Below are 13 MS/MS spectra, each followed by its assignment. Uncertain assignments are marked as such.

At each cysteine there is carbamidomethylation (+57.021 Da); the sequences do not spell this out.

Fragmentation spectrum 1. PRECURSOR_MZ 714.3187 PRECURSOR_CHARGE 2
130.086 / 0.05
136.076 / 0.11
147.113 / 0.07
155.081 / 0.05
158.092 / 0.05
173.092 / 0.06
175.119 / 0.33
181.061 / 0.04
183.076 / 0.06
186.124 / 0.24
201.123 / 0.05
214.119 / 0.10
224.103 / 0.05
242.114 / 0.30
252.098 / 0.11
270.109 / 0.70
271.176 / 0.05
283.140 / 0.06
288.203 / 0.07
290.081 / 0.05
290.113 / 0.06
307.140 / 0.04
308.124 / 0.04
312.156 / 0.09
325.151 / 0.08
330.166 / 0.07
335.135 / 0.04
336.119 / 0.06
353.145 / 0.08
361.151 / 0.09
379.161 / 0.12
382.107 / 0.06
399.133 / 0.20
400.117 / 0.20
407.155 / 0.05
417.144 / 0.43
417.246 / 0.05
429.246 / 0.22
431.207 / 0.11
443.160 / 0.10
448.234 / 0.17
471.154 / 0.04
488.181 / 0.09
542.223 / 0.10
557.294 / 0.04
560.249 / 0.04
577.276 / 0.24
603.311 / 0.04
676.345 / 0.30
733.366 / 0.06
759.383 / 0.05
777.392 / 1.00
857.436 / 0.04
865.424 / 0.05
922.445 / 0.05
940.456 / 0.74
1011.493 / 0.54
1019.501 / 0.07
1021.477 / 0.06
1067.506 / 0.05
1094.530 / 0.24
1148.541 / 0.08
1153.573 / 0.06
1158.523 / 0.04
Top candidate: (ac)-ENMAYTVECLR [99%]
Assigned peaks:
immonium Y: 136.076
y1-17: 158.092
y1: 175.119
internal TV: 201.123
y2-17: 271.176
y2: 288.203
internal EC: 290.081
y5-17^2: 330.166
b3-18: 399.133
b3-17: 400.117
b3: 417.144
y3-17: 431.207
y3: 448.234
b4-17: 471.154
b4: 488.181
y4-17: 560.249
y4: 577.276
y5: 676.345
y6-18: 759.383
y6: 777.392
y7-18: 922.445
y7: 940.456
y8: 1011.493

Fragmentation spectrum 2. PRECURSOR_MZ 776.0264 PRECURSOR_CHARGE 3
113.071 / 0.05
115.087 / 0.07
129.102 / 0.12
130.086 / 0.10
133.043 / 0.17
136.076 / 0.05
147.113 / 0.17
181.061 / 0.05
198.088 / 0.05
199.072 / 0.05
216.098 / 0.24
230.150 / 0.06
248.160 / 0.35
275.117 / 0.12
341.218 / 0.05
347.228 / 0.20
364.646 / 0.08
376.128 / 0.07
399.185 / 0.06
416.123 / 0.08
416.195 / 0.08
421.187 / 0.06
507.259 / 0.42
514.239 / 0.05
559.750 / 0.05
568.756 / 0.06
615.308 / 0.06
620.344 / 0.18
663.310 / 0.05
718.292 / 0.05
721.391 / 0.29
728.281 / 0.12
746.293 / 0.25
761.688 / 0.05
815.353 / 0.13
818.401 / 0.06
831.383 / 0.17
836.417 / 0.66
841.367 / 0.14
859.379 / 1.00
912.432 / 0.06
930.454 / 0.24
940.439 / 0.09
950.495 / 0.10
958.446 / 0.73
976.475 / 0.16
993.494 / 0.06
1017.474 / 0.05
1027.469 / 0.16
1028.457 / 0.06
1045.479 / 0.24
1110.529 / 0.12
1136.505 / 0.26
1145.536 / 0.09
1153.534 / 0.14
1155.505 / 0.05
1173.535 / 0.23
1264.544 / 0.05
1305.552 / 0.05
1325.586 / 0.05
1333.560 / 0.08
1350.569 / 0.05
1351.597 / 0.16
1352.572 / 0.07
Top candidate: EDDRETLVSQCR(cit)DTLCVTK [99%]
Assigned peaks:
y1-18: 129.102
y1-17: 130.086
immonium C(cam): 133.043
y1: 147.113
internal SQ-18: 198.088
internal SQ: 216.098
y2-18: 230.150
y2: 248.160
y3: 347.228
b6-18^2: 364.646
internal SQC: 376.128
b7-18^2: 421.187
y4: 507.259
b9-18^2: 514.239
y9-17^2: 568.756
y5: 620.344
y6: 721.391
b6-18: 728.281
b6: 746.293
y7-18: 818.401
a7: 831.383
y7: 836.417
b7-18: 841.367
b7: 859.379
a8: 930.454
b8-18: 940.439
b8: 958.446
y8-17: 976.475
y8: 993.494
b9-18: 1027.469
b9-17: 1028.457
b9: 1045.479
y9-17: 1136.505
a10: 1145.536
y9: 1153.534
b10: 1173.535
b11: 1333.560
y11-17: 1351.597

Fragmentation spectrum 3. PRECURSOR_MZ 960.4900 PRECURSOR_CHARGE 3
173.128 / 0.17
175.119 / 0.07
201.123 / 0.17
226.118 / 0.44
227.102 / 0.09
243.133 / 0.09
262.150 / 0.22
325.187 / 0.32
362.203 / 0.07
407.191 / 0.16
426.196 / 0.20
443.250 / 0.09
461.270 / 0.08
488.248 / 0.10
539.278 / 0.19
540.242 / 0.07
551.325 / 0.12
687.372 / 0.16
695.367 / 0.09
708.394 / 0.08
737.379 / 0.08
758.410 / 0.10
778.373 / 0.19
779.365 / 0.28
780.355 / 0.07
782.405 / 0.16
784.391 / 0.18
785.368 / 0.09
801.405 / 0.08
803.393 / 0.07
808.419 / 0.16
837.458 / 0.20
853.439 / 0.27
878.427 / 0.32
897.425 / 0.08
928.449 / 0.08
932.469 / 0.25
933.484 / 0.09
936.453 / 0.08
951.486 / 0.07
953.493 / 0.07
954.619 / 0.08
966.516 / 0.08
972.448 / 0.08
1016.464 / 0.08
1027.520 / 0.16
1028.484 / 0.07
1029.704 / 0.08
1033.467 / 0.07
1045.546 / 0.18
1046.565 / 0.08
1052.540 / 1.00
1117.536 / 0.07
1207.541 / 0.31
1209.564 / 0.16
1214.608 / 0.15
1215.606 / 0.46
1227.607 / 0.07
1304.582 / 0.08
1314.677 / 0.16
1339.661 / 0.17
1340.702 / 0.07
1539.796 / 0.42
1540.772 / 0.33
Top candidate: TVLELMNPEAQ(deam)LPQVYPFAADLYQK [65%] or TVLELMN(deam)PEAQLPQVYPFAADLYQK [30%]
Assigned peaks for the leading candidate:
a2: 173.128
b2: 201.123
internal PQV: 325.187
b4: 443.250
internal PQVY: 488.248
y4: 551.325
b6: 687.372
y6: 737.379
b7-17: 784.391
b7: 801.405
y7: 808.419
b9: 1027.520
y9: 1052.540
b11-18: 1209.564
y10: 1215.606
b11: 1227.607
y11: 1314.677
b12: 1340.702
y13: 1539.796

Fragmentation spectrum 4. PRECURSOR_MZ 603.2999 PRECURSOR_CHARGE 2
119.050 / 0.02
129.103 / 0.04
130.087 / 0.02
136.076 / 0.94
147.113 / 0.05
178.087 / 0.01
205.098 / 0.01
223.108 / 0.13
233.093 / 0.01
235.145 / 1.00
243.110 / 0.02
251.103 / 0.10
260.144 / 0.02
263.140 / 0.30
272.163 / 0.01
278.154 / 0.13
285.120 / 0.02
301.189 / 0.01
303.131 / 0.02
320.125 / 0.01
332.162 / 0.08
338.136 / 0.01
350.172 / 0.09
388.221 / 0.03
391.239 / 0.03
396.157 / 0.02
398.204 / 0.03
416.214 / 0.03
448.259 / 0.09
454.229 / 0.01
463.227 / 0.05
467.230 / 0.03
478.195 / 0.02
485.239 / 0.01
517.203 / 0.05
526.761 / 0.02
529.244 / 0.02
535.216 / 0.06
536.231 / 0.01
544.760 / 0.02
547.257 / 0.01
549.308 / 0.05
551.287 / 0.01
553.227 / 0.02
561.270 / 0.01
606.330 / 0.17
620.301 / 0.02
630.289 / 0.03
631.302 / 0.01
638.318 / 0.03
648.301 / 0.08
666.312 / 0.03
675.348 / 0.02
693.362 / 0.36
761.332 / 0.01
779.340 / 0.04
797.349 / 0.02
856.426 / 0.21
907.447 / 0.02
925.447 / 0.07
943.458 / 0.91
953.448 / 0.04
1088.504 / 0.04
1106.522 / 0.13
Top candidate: VYSYSGTGIMK [99%]
Assigned peaks:
y1-18: 129.103
y1-17: 130.087
immonium Y: 136.076
y1: 147.113
internal YS-28: 223.108
internal YS-18: 233.093
a2: 235.145
internal YS: 251.103
y2-18: 260.144
b2: 263.140
internal TGI: 272.163
y2: 278.154
internal SGTG: 303.131
internal SYS-18: 320.125
b3-18: 332.162
internal SYS: 338.136
b3: 350.172
y3: 391.239
y4: 448.259
y9-18^2: 463.227
y10-18^2: 544.760
y5: 549.308
y6: 606.330
y7-18: 675.348
y7: 693.362
b8-18: 797.349
y8: 856.426
y9-18: 925.447
y9: 943.458
y10-18: 1088.504
y10: 1106.522

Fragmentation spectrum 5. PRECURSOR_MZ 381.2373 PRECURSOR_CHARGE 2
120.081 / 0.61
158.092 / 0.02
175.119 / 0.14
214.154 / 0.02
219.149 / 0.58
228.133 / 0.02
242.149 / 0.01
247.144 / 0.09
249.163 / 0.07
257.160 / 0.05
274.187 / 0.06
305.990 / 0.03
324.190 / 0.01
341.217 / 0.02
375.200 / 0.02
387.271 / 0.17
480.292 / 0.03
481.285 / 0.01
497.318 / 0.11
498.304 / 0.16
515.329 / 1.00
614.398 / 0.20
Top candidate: FVQLVR [99%]
Assigned peaks:
immonium F: 120.081
y1-17: 158.092
y1: 175.119
internal QL-28: 214.154
a2: 219.149
internal VQ: 228.133
internal QL: 242.149
b2: 247.144
y2-17: 257.160
y2: 274.187
internal VQL: 341.217
b3: 375.200
y3: 387.271
y4-18: 497.318
y4-17: 498.304
y4: 515.329
y5: 614.398

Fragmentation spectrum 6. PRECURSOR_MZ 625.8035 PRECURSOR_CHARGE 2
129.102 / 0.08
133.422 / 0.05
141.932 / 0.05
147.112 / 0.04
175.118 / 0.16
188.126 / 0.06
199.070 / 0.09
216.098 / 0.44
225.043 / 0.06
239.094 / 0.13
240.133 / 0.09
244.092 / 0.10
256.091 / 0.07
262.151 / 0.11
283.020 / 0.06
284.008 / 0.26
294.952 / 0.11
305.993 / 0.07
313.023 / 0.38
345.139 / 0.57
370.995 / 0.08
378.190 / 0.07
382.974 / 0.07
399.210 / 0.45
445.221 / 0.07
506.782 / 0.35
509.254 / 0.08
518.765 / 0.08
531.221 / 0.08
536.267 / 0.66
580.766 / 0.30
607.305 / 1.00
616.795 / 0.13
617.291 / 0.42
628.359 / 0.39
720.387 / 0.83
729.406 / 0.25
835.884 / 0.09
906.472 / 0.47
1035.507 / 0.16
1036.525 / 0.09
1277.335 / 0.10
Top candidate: TNEWLAHHSR [99%]
Assigned peaks:
y1: 175.118
b2-17: 199.070
b2: 216.098
internal NE: 244.092
y2: 262.151
b3: 345.139
y3: 399.210
y7-17^2: 445.221
y8-18^2: 509.254
b4: 531.221
y4: 536.267
y5: 607.305
parent-18^2: 616.795
parent-17^2: 617.291
y6: 720.387
y7: 906.472
y8: 1035.507

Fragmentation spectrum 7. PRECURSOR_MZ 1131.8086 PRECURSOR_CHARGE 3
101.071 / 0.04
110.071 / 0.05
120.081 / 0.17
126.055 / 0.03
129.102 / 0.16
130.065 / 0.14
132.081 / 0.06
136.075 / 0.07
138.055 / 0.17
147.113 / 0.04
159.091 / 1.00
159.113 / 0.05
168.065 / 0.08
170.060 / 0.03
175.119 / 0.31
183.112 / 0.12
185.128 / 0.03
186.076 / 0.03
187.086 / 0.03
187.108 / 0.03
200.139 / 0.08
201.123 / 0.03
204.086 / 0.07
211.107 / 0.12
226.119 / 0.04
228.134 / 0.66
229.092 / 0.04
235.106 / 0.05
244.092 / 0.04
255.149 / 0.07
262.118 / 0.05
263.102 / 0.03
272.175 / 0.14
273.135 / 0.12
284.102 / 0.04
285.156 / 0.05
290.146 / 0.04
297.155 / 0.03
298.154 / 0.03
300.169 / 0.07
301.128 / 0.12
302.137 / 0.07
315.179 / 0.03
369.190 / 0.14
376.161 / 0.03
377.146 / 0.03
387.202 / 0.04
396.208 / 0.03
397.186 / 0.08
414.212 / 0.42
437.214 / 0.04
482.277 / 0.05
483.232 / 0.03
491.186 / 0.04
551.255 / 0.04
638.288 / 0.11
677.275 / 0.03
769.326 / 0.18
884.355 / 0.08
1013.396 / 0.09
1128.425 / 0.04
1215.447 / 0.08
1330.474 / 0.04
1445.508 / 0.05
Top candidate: LNWLSVDFNNWKDWEDDSDEDMSNFDR with an M+1 precursor [85%] or anything else [15%]
Assigned peaks:
immonium F: 120.081
immonium W: 159.091
internal SV-28: 159.113
y1: 175.119
internal LS-18: 183.112
internal SV: 187.108
a2: 200.139
internal LS: 201.123
b2-17: 211.107
b2: 228.134
internal NN: 229.092
internal DF-28: 235.106
internal FN: 262.118
internal DF: 263.102
internal WL-28: 272.175
internal NW-28: 273.135
y2: 290.146
internal WL: 300.169
internal NW: 301.128
internal WK: 315.179
internal WLS-18: 369.190
y6-18^2: 376.161
internal DFN: 377.146
internal WLS: 387.202
b3-17: 397.186
b3: 414.212
y3: 437.214
internal DFNN: 491.186
y4: 551.255
y5: 638.288
y6: 769.326
y7: 884.355
y8: 1013.396
y9: 1128.425
y10: 1215.447
y11: 1330.474
y12: 1445.508

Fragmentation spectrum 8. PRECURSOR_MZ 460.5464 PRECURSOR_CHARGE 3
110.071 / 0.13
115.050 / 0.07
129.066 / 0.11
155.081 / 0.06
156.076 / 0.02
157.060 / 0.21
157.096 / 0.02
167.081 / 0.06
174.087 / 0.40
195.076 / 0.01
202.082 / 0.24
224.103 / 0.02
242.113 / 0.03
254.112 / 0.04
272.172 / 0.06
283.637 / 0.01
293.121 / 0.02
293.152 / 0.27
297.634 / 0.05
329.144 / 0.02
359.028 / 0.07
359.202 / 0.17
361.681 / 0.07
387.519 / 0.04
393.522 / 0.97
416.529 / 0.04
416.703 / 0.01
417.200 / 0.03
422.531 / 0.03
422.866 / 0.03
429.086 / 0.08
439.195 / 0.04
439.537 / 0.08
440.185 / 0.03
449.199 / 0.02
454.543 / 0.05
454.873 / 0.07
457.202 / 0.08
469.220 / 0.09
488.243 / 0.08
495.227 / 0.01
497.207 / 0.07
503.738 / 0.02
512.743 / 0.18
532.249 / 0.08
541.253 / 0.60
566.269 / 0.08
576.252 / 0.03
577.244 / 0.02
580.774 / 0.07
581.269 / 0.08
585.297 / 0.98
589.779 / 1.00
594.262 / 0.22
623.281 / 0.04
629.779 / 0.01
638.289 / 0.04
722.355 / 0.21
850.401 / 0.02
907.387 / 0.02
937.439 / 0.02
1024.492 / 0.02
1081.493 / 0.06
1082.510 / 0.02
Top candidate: NSPGSSQHPESPR [99%]
Assigned peaks:
immonium H: 110.071
internal PG: 155.081
a2: 174.087
b2: 202.082
internal SPG-18: 224.103
internal SPG: 242.113
y2: 272.172
y5^2: 293.152
internal SPGS: 329.144
y3: 359.202
y6^2: 361.681
y11^3: 393.522
y7-18^2: 416.703
y7-17^2: 417.200
y12^3: 422.531
y12^3+i: 422.866
internal SSQH: 440.185
parent-18^3: 454.543
parent-17^3: 454.873
internal PGSSQ: 457.202
y8^2: 469.220
y4: 488.243
y9-18^2: 503.738
y9^2: 512.743
y10-18^2: 532.249
y10^2: 541.253
y11-18^2: 580.774
y11-17^2: 581.269
y5: 585.297
y11^2: 589.779
b12-18^2: 594.262
y6: 722.355
y8: 937.439
y10: 1081.493

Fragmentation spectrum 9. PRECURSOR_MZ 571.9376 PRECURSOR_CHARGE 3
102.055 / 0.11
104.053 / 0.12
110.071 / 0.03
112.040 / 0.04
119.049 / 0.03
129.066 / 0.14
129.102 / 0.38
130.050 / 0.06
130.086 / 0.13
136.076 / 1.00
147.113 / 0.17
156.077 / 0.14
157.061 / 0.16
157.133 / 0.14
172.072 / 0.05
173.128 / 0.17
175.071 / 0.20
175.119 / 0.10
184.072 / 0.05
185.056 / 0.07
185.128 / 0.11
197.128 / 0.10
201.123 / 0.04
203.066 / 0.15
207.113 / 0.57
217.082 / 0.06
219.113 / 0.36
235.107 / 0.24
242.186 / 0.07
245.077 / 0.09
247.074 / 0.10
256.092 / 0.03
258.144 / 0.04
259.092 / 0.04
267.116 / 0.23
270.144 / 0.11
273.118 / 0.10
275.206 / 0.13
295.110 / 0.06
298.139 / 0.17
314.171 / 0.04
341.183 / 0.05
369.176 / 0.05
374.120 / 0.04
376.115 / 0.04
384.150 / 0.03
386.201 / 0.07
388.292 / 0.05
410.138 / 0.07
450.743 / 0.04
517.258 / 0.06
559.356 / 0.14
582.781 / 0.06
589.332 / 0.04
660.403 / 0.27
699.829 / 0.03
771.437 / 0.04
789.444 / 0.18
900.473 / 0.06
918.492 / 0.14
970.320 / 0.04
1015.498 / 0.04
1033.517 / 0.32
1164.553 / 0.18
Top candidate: N(deam)SIAYMDEETGNLKK [99%]
Assigned peaks:
immonium E: 102.055
immonium M: 104.053
y1-18: 129.102
y1-17: 130.086
immonium Y: 136.076
y1: 147.113
internal IA-28: 157.133
internal GN: 172.072
internal SI-28: 173.128
a2: 175.071
b2-18: 185.056
internal IA: 185.128
internal SI: 201.123
b2: 203.066
internal AY-28: 207.113
internal DE-28: 217.082
internal AY: 235.107
internal LK: 242.186
internal DE: 245.077
internal MD: 247.074
internal EE: 259.092
internal YM-28: 267.116
internal TGN: 273.118
y2: 275.206
internal YM: 295.110
b3-18: 298.139
b4-18: 369.176
internal DEE: 374.120
internal MDE: 376.115
internal TGNL: 386.201
y3: 388.292
internal YMD: 410.138
y8-18^2: 450.743
y9^2: 517.258
y5: 559.356
y10^2: 582.781
y6: 660.403
y12^2: 699.829
y7-18: 771.437
y7: 789.444
y8-18: 900.473
y8: 918.492
y9-18: 1015.498
y9: 1033.517
y10: 1164.553

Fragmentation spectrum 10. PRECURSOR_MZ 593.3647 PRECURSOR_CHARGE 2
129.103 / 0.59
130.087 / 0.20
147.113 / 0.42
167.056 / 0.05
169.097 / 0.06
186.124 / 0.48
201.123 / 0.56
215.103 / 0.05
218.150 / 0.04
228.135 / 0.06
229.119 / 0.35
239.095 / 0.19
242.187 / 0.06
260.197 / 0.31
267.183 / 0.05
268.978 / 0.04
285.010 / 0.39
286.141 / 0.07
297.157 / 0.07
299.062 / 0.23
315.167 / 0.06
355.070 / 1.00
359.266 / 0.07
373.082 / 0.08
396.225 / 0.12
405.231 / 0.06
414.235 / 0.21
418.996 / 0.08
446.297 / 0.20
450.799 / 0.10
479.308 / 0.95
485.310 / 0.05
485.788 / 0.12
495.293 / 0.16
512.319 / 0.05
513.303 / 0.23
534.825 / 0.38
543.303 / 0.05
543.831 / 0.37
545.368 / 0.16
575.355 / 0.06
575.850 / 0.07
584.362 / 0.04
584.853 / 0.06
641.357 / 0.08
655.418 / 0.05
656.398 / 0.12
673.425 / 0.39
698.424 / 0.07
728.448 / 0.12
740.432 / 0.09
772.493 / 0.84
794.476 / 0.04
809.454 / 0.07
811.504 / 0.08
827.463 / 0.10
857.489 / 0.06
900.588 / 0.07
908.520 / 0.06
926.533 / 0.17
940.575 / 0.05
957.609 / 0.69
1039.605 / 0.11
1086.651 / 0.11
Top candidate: VEGKVQVSVLK [99%]
Assigned peaks:
y1-18: 129.103
y1-17: 130.087
y1: 147.113
internal GK: 186.124
a2: 201.123
internal VQ: 228.135
b2: 229.119
y2-18: 242.187
y2: 260.197
b3: 286.141
internal EGK-18: 297.157
internal EGK: 315.167
y3: 359.266
b4-18: 396.225
b8-18^2: 405.231
b4: 414.235
y4: 446.297
y8^2: 450.799
y9^2: 479.308
a5: 485.310
b5-18: 495.293
b5: 513.303
y10-18^2: 534.825
y10^2: 543.831
y5: 545.368
parent-18^2: 584.362
parent-17^2: 584.853
b6: 641.357
y6-18: 655.418
y6-17: 656.398
y6: 673.425
b7: 740.432
y7: 772.493
b8-18: 809.454
b8: 827.463
y8: 900.588
b9-18: 908.520
b9: 926.533
y9: 957.609
y10: 1086.651

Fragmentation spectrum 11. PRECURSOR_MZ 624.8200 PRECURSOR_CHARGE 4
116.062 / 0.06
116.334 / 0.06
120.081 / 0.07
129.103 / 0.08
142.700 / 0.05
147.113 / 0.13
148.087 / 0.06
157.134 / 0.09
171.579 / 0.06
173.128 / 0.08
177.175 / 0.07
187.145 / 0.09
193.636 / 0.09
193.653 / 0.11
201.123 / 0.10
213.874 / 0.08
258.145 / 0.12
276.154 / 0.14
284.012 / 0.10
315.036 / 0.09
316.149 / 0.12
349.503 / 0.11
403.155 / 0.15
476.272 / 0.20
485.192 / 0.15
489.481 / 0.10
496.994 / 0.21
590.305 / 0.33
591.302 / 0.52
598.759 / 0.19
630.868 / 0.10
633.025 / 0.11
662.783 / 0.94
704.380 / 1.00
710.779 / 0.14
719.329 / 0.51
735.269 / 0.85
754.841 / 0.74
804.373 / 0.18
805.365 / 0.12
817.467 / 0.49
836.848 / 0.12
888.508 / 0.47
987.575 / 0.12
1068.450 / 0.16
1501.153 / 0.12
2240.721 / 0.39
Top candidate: DHEHTDPHVQQIAVAILDSLEK with an M+1 precursor [90%]
Assigned peaks:
y1-18: 129.103
y1: 147.113
internal SL-28: 173.128
internal SL: 201.123
y2-18: 258.145
y2: 276.154
internal LDS: 316.149
y4: 476.272
b8^2: 485.192
internal PHVQQ: 590.305
y5: 591.302
b10^2: 598.759
b11^2: 662.783
y6: 704.380
b12^2: 719.329
b6: 735.269
b13^2: 754.841
b14^2: 804.373
y7: 817.467
y8: 888.508
y9: 987.575
b9: 1068.450

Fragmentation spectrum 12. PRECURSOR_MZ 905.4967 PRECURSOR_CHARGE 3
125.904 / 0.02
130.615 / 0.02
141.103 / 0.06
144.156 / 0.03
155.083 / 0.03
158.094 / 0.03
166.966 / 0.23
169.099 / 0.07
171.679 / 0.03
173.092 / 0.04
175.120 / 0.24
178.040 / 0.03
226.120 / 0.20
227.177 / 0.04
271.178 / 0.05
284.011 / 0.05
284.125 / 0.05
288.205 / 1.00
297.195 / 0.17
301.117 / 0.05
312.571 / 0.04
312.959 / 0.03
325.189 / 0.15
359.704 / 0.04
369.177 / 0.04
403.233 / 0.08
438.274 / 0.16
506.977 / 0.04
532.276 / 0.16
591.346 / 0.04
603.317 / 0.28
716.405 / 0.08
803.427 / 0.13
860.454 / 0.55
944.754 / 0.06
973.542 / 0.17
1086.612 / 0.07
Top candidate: ATELLYSLNEGLPAGVLIGSLAEDLR [90%]
Assigned peaks:
internal PA-28: 141.103
b2-18: 155.083
y1-17: 158.094
internal PA: 169.099
b2: 173.092
y1: 175.120
internal PAG: 226.120
internal LL: 227.177
y2-17: 271.178
b3-18: 284.125
y2: 288.205
internal NEG: 301.117
internal PAGV: 325.189
y3: 403.233
internal PAGVL: 438.274
y4: 532.276
y5: 603.317
y6: 716.405
y7: 803.427
y8: 860.454
y9: 973.542
y10: 1086.612

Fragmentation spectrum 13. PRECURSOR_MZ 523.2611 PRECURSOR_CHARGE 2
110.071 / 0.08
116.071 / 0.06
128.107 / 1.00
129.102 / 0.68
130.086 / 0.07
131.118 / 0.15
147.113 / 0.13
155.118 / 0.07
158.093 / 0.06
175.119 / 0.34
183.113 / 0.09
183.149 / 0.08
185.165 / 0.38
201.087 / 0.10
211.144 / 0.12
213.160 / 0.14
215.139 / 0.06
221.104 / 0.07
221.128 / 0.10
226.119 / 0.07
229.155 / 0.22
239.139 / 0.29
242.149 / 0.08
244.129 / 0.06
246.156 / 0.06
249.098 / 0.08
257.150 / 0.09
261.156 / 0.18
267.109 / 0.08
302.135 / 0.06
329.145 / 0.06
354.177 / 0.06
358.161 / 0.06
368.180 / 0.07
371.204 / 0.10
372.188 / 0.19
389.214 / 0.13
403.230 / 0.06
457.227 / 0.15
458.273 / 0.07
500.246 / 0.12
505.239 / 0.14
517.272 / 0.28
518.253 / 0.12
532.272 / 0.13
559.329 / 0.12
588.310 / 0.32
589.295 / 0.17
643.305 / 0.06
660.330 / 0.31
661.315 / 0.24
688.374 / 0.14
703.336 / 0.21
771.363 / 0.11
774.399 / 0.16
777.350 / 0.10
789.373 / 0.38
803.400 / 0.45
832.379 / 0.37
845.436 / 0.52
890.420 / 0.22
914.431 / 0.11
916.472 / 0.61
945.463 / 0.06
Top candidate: (ac)-LTEAAEQNK [99%]
Assigned peaks:
a1: 128.107
y1-18: 129.102
y1-17: 130.086
y1: 147.113
a2: 229.155
b2-18: 239.139
y2-17: 244.129
b2: 257.150
y2: 261.156
internal TEA: 302.135
internal AEQ: 329.145
b3-18: 368.180
y3-18: 371.204
y3-17: 372.188
y3: 389.214
b4: 457.227
y4-18: 500.246
y4: 518.253
y5: 589.295
y6-17: 643.305
y6: 660.330
y7-18: 771.363
y7: 789.373
y8: 890.420

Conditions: The sample derives from Homo sapiens. Protease used: trypsin. Fragmentation mode: HCD.